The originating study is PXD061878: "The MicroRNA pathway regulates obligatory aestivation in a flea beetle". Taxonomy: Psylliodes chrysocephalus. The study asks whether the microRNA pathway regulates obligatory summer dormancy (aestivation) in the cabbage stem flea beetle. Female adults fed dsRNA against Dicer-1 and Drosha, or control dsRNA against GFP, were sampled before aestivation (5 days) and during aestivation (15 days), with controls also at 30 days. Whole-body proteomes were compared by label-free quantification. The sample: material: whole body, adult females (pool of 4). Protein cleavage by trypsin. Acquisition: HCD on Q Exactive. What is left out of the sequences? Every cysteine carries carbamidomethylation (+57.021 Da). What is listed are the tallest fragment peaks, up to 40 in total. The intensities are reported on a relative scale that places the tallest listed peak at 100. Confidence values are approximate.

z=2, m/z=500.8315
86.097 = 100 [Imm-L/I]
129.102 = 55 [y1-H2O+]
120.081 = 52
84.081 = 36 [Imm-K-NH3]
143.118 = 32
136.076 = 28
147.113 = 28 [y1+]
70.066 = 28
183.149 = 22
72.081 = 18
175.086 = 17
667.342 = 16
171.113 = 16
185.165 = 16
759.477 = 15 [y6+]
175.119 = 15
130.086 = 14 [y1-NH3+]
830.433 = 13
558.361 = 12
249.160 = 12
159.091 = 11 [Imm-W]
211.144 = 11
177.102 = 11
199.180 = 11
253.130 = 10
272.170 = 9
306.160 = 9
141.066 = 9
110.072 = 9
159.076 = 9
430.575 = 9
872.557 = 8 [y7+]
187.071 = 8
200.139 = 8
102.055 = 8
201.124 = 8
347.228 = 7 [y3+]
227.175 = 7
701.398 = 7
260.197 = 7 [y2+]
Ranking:
1. KLWLISLK (99%)
Precursor error: +0.4 ppm
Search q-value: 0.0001
Measured neutral mass: 999.648 Da